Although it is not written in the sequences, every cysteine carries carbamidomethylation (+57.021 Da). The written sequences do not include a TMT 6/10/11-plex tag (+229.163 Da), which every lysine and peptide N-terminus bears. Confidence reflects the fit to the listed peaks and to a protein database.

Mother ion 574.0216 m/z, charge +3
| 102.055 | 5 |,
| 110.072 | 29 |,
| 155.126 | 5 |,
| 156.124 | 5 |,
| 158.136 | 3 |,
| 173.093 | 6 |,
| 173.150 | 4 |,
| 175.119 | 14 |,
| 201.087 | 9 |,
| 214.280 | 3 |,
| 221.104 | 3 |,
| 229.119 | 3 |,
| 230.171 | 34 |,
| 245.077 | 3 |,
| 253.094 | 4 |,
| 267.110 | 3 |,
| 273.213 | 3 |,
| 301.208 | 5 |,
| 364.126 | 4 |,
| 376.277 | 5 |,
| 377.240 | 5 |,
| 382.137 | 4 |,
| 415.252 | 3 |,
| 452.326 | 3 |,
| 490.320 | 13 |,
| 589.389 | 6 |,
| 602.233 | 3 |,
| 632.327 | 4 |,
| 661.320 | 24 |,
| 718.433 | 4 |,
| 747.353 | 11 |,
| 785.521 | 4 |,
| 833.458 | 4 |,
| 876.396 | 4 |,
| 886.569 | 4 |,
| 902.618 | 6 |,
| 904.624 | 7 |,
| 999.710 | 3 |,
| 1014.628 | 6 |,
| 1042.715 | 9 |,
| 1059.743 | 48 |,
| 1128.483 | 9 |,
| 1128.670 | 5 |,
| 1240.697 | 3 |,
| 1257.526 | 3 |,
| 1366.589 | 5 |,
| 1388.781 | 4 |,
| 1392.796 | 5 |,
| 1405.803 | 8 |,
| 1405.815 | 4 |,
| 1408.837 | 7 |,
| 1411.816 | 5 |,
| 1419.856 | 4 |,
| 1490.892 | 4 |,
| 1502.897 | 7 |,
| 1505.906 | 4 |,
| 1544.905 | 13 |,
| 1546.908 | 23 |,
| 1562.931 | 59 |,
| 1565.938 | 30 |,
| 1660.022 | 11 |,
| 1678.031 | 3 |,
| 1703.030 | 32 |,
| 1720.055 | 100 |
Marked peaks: 175.119 y1 +R, 1059.743 y5, 1419.856 y8 +NMD, 301.208 b1 +A, 415.252 b2 +N, 661.320 b4 +MD, 1042.715 y5-NH3, 273.213 a1, 1720.055 precursor, 230.171 cleaved tag
Peptide call: ANMDGLKKR, highly likely
Elemental formula: C66[13C]12H137N18[15N]3O19S
Calculated mass: 1719.0434 Da
Precursor mass error: -0.2 ppm
Explained intensity: 36%
Bonds covered: 4 of 8
Neutral mass: 1719.043 Da
Stretches of unproven order: M3-D4, G5-K8

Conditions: The specimen is from Homo sapiens. Experimental condition: strain: iPSC line with NKX2-1 GFP and SFTPC tdTomato reporters; material: iPSC-derived alveolar epithelial type 2 cells; genotype: doxycycline-inducible KRAS G12D in AAVS1; extract: whole proteome; tmt mix: doxycycline vs vehicle. For digestion, trypsin was used. What were the spectra measured on? Q Exactive HF-X. Where isotope peaks gave a fragment's charge, it was converted to its singly charged m/z.